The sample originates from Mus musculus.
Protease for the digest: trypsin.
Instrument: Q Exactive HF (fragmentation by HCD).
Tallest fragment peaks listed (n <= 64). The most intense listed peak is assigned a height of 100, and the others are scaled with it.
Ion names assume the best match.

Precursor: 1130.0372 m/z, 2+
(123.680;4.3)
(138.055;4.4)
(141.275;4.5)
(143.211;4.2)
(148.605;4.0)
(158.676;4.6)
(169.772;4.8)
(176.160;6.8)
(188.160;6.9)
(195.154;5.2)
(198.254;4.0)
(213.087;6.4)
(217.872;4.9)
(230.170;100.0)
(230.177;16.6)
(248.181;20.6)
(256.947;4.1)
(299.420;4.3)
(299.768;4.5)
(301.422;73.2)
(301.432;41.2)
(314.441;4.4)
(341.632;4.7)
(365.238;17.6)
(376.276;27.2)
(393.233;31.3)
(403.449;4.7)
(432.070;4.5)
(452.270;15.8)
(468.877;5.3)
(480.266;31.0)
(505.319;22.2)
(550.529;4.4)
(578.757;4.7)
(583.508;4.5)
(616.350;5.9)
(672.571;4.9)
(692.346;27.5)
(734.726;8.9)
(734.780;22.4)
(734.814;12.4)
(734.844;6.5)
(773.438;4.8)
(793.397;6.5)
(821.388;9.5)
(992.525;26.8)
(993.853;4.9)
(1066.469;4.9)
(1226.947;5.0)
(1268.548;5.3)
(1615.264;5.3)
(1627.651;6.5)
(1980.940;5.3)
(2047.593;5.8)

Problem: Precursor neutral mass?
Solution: 2258.060 Da [(m/z − 1.00728) × 2].

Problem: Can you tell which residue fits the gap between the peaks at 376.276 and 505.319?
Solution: That is a gap of 129.043, so it matches glutamate (E) (residue mass 129.043).

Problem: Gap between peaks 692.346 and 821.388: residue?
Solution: gap=129.042; residue=glutamate (E); residue mass=129.043

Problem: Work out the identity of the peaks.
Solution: 230.170 -> whole tag | 393.233 -> b1 | 480.266 -> b2 | 692.346 -> b4 | 376.276 -> y1 | 992.525 -> y6 | 505.319 -> y2 | 365.238 -> a1 | 452.270 -> a2 | 821.388 -> b5 | 793.397 -> a5 | 616.350 -> y3-H2O | 1066.469 -> b7

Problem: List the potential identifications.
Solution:
1. [+229.1629]-YSPDEMNNSPNFEEK[+229.1629] (very strong)

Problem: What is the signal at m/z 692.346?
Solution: The signal at m/z 692.346 corresponds to b4, namely the first 4 residues (YSPD), charge 1+.

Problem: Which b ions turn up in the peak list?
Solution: b1, b2, b4, b5 and b7.

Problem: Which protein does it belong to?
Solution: Genetic suppressor element 1 (Gse1, Q3U3C9), residues 849 to 863.

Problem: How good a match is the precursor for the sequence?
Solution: That is an error of +1.4 ppm, since the calculated m/z is 1130.0356.